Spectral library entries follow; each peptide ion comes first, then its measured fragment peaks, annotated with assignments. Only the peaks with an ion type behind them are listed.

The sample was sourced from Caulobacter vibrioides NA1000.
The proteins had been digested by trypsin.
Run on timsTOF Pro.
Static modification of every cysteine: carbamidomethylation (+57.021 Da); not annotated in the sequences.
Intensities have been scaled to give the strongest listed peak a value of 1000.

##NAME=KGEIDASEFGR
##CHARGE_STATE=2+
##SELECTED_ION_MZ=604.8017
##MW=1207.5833
379.207 | 25 = y3
428.250 | 16 = b4
525.262 | 12 = b5-H2O
543.274 | 32 = b5
596.303 | 18 = b6-H2O
666.317 | 55 = y6
781.354 | 54 = y7
894.435 | 35 = y8
1023.454 | 15 = y9
1080.496 | 70 = y10
1208.590 | 1000 = prec
Confidence in the match: 99%

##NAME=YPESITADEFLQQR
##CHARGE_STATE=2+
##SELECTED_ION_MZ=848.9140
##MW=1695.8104
431.238 | 22 = y3
459.189 | 20 = b4-H2O
477.192 | 19 = b4
562.289 | 52 = a5
572.264 | 29 = b5-H2O
590.282 | 29 = b5
673.319 | 15 = b6-H2O
691.330 | 19 = b6
691.397 | 12 = y5
758.880 | 13 = y13-NH3^2+
767.380 | 13 = y13^2+
820.442 | 21 = y6
839.904 | 70 = prec-H2O^2+
935.468 | 20 = y7
1107.535 | 43 = y9
1696.817 | 1000 = prec
Confidence in the match: 99%

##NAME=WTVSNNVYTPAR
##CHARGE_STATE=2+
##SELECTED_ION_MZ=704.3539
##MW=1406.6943
270.122 | 40 = b2-H2O
288.134 | 155 = b2
343.208 | 247 = y3
387.202 | 38 = b3
444.258 | 187 = y4
474.236 | 42 = b4
588.282 | 81 = b5
607.317 | 499 = y5
685.288 | 60 = b6-NH3
695.346 | 96 = prec-H2O^2+
702.317 | 40 = b6
706.386 | 245 = y6
783.379 | 113 = b7-H2O
801.389 | 47 = b7
820.432 | 201 = y7
1021.506 | 392 = y9
1102.570 | 38 = y10-H2O
1407.695 | 1000 = prec
Confidence in the match: 99%